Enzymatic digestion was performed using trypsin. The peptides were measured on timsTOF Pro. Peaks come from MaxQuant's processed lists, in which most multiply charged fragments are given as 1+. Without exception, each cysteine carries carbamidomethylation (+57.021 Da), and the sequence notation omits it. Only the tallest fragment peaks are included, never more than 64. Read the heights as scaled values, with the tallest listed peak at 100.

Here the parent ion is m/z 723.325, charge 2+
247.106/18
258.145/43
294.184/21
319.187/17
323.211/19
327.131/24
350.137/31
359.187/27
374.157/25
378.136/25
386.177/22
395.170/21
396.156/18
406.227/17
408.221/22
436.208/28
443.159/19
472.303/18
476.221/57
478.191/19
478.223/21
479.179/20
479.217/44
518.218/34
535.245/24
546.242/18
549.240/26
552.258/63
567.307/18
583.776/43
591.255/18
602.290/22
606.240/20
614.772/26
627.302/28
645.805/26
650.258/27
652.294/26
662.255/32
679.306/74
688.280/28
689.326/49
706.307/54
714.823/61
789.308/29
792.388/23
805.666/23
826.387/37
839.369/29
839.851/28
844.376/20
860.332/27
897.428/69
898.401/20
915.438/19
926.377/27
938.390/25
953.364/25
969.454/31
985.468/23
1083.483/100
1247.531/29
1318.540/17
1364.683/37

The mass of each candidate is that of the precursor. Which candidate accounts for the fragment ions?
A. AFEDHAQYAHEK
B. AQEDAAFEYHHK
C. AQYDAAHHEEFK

Answer C: AQYDAAHHEEFK. Matched b and y ions per candidate: 0 for A, 0 for B and 8 for C.

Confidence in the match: almost certain
Labelled peaks: 294.184 = y2, 350.137 = int(YDA), 395.170 = int(DAAH), 476.221 = y8-17^2, 478.191 = b4, 535.245 = y4-17, 549.240 = b5, 552.258 = y4, 614.772 = y10-18^2, 679.306 = y11-17^2, 689.326 = y5, 714.823 = precursor-17^2, 826.387 = y6, 897.428 = y7, 1083.483 = y9